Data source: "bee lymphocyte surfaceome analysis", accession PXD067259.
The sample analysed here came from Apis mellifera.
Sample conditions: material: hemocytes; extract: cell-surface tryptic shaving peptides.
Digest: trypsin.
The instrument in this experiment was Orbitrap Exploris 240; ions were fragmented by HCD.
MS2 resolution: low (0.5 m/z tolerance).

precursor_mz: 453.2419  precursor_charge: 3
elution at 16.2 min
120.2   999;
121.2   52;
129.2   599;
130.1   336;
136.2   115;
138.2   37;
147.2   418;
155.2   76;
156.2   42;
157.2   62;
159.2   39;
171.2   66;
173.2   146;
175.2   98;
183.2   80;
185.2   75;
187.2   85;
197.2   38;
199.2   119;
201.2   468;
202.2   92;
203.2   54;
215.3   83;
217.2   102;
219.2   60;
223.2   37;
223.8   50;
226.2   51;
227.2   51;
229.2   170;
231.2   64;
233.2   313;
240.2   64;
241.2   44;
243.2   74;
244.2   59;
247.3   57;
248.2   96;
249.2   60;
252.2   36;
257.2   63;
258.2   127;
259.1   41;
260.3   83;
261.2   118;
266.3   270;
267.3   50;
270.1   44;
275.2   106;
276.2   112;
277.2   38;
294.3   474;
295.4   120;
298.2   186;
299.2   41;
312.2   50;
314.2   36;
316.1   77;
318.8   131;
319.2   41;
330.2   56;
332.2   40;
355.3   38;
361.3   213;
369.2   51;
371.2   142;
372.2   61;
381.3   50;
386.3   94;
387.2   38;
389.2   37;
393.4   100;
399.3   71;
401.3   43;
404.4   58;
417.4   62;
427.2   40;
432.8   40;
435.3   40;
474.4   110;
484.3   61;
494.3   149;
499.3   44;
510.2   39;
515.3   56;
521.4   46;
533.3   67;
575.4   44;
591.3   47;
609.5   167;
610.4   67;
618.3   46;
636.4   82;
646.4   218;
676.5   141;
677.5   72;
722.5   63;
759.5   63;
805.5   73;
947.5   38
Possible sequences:
1. HKPTGDLDTVFK - 0.99
Modified residues: none
Elemental formula: C61H96N16O19
Mass error: +0.1 ppm
Matched intensity: 38%
Bond coverage: 8 of 11
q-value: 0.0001
Species: Apis mellifera
Order taken from the database: H1-K2, P3-G5
Peaks accounted for: 120.2 -> imm F, 129.2 -> y1-H2O, 147.2 -> y1, 248.2 -> b2-H2O, 261.2 -> b5^2, 266.3 -> b2, 276.2 -> y2-H2O, 294.3 -> y2, 318.8 -> b6^2, 393.4 -> y3, 432.8 -> b8^2, 474.4 -> b9-H2O^2, 494.3 -> y4, 521.4 -> b5, 609.5 -> y5, 610.4 -> y5+i, 636.4 -> b6, 722.5 -> y6